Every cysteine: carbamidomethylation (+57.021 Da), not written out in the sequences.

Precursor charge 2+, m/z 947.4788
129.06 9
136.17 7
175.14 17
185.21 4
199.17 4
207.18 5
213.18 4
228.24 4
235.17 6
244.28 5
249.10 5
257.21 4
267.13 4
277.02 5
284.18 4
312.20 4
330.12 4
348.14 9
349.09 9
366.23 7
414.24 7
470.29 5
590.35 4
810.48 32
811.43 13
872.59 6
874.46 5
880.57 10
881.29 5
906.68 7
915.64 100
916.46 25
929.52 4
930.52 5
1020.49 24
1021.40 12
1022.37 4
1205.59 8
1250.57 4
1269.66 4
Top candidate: AYNLTSVRDPNEM[+15.9949]LVR (90%)
Theoretical neutral mass: 1892.9414 Da | Precursor error: +0.8 ppm | Intensity explained: 22% | Bonds covered: 4 of 15 | Measured neutral mass: 1892.943 Da
Annotated peaks: 136.17 (Y immonium); 175.14 (y1); 207.18 (a2); 235.17 (b2); 257.21 (y2-NH3); 349.09 (b3); 874.46 (y7); 1020.49 (b9); 1021.40 (b9 13C)

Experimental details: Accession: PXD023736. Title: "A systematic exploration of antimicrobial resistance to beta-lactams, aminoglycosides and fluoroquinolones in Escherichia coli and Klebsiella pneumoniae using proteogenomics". Taxon: Escherichia coli. Conditions of this sample: material: cell pellet; medium: Mueller-Hinton II broth; time: overnight culture. The enzyme used for digestion was trypsin. The fragmentation method was HCD, and the measurements were made on Orbitrap Fusion Lumos. The fragment scans are low resolution (about ±0.5 m/z).